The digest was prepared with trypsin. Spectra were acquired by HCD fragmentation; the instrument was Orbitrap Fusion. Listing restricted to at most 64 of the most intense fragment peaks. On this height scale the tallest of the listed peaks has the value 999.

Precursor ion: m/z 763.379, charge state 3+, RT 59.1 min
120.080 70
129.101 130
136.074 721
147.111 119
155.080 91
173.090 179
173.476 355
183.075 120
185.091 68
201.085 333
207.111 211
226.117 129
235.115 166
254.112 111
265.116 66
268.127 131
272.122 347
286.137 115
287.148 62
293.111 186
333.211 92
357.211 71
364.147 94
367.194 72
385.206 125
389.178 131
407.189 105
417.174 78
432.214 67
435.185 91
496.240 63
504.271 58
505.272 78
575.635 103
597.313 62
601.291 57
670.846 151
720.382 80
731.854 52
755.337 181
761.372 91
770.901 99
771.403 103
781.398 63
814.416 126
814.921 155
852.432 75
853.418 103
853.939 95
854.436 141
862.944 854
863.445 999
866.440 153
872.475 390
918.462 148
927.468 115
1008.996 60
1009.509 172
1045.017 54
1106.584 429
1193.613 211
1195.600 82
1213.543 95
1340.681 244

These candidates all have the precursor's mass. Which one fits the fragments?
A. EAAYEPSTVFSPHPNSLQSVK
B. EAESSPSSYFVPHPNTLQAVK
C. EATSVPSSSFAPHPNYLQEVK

A.

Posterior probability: 99%
What each peak is: {"120.080": "F immonium", "129.101": "y1-H2O", "136.074": "Y immonium", "147.111": "y1", "173.090": "a2", "183.075": "b2-H2O", "185.091": "PS internal", "201.085": "b2", "235.115": "PH internal", "254.112": "b3-H2O", "265.116": "YE-CO internal", "268.127": "PST-H2O internal", "272.122": "b3", "286.137": "PST internal", "293.111": "YE internal", "333.211": "y3", "364.147": "AYE internal", "385.206": "PSTV internal", "407.189": "a4", "417.174": "b4-H2O", "435.185": "b4", "505.272": "y9++", "597.313": "y11++", "670.846": "y12++", "720.382": "y13++", "770.901": "y14++", "771.403": "y14++ iso1", "814.416": "y15++", "814.921": "y15++ iso1", "853.939": "y16-H2O++", "854.436": "y16-NH3++", "862.944": "y16++", "863.445": "y16++ iso1", "872.475": "y8", "918.462": "y17-H2O++", "927.468": "y17++", "1008.996": "y18++", "1106.584": "y10", "1193.613": "y11", "1340.681": "y12"}